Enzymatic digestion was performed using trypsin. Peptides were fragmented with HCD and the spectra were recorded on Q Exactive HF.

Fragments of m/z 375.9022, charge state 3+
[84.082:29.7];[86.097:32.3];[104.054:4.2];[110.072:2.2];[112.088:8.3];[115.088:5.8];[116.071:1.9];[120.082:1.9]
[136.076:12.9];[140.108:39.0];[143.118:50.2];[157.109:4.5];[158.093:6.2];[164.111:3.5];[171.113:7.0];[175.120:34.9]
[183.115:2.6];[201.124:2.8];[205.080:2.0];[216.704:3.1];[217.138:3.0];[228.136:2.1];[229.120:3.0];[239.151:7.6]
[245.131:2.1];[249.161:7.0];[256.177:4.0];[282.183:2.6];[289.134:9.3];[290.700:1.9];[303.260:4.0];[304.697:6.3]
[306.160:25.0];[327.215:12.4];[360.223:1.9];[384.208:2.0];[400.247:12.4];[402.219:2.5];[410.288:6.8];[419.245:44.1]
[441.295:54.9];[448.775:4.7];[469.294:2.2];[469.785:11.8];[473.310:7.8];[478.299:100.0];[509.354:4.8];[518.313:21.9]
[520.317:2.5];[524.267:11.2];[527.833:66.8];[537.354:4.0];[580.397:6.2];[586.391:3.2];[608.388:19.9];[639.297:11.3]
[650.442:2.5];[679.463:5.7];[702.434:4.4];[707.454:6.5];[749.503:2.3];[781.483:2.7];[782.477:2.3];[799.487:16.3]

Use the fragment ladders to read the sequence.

The precursor at m/z 375.9022, charge 3+, has a neutral mass of 1124.685 Da.

y ions, from the C-terminus, starting at water plus a proton (19.018):
y1 175.120: +156.102 = R
y2 306.160: +131.040 = M
y3 419.245: +113.085 = L/I
y4 518.313: +99.068 = V
y ion 702.434: +184.121 = a gap consistent with A + L/I
y ion 799.487: +97.053 = P
Between the last y ion and the whole peptide (MH+): 326.21 = a stretch of undetermined residues

The b series is read from the N-terminus and starts from a proton (1.007):
b2 171.113: +170.106 = a gap consistent with A + V, or G + L/I
b3 327.215: +156.102 = R
b ion 608.388: +281.173 = a stretch of undetermined residues
b ion 707.454: +99.066 = V
End of the b ladder to MH+ - H2O: 400.23 = a stretch of undetermined residues

These singly charged ions give only part of the sequence: <gap 170.106>RP<gap 184.121>VLMR. Leu and Ile weigh the same, so both are written L.

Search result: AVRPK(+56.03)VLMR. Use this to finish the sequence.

AV weighs 170.106, for the gap of 170.106.
K(+56.03) weighs 184.121, for the gap of 184.121.
Its calculated mass is 1124.685 Da, and the precursor gives 1124.685.

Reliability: highly likely, 90%
Annotation: 86.097 -> imm(L/I), 104.054 -> imm(M), 112.088 -> imm(R-NH3), 143.118 -> a2, 157.109 -> y1-H2O, 158.093 -> y1-NH3, 164.111 -> b3++, 171.113 -> b2, 175.120 -> y1, 217.138 -> internal LM-CO, 245.131 -> internal LM, 256.177 -> internal VR, 282.183 -> internal PK(+56.03), 289.134 -> y2-NH3, 304.697 -> b5++, 306.160 -> y2, 327.215 -> b3, 400.247 -> y6++, 402.219 -> y3-NH3, 419.245 -> y3, 469.785 -> y7-NH3++, 478.299 -> y7++, 518.313 -> y4, 527.833 -> y8++, 537.354 -> internal VRPK(+56.03), 580.397 -> a5, 608.388 -> b5, 679.463 -> a6, 702.434 -> y5, 707.454 -> b6, 799.487 -> y6